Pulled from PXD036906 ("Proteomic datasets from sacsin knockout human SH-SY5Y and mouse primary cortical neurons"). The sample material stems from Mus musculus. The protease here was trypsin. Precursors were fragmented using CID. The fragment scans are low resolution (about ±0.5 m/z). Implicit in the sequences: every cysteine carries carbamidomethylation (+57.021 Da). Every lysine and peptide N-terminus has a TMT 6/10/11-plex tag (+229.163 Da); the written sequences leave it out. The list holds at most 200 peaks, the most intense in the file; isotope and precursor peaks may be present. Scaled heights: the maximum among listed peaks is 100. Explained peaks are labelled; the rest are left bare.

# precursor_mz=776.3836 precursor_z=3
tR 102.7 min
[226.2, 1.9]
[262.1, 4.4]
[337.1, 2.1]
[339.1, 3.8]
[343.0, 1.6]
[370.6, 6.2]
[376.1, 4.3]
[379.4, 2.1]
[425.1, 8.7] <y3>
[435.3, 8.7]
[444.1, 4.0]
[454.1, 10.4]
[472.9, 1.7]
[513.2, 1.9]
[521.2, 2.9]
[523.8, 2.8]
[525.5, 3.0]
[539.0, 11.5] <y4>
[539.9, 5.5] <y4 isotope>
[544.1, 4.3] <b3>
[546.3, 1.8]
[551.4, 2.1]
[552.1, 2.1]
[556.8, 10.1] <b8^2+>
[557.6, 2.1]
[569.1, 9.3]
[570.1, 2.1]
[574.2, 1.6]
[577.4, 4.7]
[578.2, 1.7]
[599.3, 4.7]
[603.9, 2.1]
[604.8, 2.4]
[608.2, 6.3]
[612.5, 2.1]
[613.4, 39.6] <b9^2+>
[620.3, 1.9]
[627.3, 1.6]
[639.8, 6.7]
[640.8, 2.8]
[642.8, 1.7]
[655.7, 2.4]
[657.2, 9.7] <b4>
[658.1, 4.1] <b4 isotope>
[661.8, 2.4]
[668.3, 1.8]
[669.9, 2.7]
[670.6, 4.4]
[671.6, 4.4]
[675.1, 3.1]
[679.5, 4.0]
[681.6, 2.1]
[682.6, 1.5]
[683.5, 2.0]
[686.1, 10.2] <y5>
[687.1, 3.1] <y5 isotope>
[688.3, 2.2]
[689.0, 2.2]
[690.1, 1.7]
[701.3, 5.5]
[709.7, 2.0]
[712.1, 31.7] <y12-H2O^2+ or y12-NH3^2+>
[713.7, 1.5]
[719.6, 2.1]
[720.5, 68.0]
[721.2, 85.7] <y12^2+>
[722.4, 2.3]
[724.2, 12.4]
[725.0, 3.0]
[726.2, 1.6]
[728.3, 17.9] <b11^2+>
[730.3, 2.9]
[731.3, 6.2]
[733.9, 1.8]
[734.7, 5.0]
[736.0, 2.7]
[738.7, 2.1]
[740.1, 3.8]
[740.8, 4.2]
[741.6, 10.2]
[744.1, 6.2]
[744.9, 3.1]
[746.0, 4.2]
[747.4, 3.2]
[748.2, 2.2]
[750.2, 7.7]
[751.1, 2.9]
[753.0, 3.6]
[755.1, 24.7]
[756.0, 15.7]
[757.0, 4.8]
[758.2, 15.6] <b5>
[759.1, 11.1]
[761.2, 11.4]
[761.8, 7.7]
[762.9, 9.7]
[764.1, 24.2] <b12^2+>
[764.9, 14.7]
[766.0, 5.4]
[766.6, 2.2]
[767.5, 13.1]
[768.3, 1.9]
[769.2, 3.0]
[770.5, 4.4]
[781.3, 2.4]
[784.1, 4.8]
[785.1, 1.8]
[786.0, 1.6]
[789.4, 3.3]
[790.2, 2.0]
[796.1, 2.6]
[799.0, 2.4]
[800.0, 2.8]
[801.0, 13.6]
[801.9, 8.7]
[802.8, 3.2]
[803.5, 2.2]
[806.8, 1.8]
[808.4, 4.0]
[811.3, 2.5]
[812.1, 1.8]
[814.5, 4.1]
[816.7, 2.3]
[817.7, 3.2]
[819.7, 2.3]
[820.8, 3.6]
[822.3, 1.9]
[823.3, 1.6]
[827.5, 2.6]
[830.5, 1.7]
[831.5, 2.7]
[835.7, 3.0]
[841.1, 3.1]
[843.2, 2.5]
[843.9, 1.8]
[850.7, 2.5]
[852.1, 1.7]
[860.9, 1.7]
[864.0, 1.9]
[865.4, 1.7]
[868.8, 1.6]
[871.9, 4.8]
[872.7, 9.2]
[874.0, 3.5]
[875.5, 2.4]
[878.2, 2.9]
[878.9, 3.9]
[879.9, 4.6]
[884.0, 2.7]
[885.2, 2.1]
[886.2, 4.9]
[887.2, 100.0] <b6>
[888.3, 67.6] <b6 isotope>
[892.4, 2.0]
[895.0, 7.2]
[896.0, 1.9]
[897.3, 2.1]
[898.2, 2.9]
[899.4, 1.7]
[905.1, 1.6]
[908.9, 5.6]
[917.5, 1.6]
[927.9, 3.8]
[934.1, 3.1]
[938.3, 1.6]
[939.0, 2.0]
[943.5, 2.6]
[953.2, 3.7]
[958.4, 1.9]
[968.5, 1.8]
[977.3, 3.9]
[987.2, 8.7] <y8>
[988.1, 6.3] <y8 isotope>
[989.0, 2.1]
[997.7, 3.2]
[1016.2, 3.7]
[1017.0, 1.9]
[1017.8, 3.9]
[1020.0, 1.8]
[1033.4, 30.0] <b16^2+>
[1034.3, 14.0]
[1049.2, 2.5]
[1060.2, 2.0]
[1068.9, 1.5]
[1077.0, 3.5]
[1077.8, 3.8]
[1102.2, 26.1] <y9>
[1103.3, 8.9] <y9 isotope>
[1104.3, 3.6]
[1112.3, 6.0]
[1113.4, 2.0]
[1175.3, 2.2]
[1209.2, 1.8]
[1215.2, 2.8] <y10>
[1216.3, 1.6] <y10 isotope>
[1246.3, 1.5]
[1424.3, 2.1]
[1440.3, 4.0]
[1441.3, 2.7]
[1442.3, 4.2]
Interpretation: LSNITEPQIDDADFNYSR (0.99)
PTMs: only the fixed ones; Formula: C98[13C]4H156N25[15N]O36; Calculated monoisotopic mass: 2326.1280 Da; Bond coverage: 13 of 17; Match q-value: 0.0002; From protein: Netrin receptor UNC5D (Unc5d, Q8K1S2); Residues: 935-952; Protein's organism: Mus musculus; Precursor neutral mass: 2326.129 Da; Stretches of unproven order: L1-N3, P7-Q8, S17-R18